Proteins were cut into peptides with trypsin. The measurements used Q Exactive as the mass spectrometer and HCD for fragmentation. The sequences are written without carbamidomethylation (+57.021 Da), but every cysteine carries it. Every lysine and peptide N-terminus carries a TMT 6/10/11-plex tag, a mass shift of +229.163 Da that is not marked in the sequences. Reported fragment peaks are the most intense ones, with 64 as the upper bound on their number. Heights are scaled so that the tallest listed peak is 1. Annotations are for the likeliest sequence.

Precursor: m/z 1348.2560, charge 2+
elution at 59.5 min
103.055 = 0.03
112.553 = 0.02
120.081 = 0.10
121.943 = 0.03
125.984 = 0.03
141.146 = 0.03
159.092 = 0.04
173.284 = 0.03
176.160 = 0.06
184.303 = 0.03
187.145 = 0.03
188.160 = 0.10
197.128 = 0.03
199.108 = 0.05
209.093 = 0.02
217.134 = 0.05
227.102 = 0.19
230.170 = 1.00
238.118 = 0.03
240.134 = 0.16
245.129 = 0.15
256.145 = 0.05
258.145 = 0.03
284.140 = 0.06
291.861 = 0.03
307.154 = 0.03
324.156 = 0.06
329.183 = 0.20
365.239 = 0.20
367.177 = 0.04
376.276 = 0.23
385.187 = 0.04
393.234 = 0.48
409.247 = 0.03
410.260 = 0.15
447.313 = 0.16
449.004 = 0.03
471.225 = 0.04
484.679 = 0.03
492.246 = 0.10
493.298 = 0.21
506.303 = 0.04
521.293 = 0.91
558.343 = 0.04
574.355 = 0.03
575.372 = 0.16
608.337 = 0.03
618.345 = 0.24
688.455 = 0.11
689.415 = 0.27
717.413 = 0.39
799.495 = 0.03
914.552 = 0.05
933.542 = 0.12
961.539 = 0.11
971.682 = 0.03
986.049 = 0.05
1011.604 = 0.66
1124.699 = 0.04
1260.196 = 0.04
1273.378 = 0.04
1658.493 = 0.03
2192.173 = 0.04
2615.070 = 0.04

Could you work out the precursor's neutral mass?
2694.497 Da, i.e. (m/z − 1.00728) × 2.

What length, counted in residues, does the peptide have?
A total of 19 residues.

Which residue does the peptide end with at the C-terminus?
That is lysine (K).

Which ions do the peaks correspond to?
- y1 +K, 376.276
- y2 +A, 447.313
- y3 +Q, 575.372
- y4 +I, 688.455
- y6 +PE, 914.552
- y7 +P, 1011.604
- y8 +L, 1124.699
- b1 +Y, 393.234
- b2 +Q, 521.293
- b3 +P, 618.345
- b4 +V, 717.413
- b6 +PF, 961.539
- y3-NH3, 558.343
- y5-H2O, 799.495
- a1, 365.239
- a2, 493.298
- a4, 689.415
- a6, 933.542
- internal PV, 197.128
- internal PE-CO, 199.108
- internal PE-H2O, 209.093
- internal PF-CO, 217.134
- internal PE, 227.102
- internal PF, 245.129
- internal PW-CO, 256.145
- internal PW, 284.140
- internal PEP, 324.156
- internal PWT-H2O, 367.177
- internal PWT, 385.187
- internal TLPP, 409.247
- internal PFPE, 471.225
- imm(F), 120.081
- imm(W), 159.092
- cleaved tag, 230.170

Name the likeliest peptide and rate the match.
YQPVPFPEPWTLPPEIQAK
Probability correct: 0.99